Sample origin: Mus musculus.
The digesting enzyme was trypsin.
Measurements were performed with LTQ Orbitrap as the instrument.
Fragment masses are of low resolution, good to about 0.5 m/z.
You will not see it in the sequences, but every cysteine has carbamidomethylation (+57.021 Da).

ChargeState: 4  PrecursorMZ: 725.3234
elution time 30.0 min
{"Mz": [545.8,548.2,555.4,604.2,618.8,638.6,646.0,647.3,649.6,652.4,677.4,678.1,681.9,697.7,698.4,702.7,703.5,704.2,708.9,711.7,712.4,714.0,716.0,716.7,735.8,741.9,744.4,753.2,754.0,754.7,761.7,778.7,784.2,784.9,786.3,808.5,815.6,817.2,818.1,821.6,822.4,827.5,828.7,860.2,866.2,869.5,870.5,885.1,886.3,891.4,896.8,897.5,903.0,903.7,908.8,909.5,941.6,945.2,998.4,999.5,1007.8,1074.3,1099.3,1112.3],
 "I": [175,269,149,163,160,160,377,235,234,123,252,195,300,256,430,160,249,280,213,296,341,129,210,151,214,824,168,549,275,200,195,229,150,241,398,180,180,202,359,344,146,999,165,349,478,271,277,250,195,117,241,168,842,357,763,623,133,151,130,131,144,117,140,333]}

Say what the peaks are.
y22(3+) at 827.5, y20(3+) at 741.9, y24(3+) or b25(3+) at 908.8, b14(2+) at 753.2, y6 at 786.3, y20(2+) at 1112.3, y15(2+) at 869.5, b5 at 548.2, y4 at 555.4, b19(2+) at 1007.8, y8 at 998.4, b10 at 1074.3

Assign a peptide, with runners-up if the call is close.
SSEDEKPGDESSQQTGHTIVCAHQDR (confidence 99%)

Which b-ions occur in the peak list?
b5, b10, b14 and b19.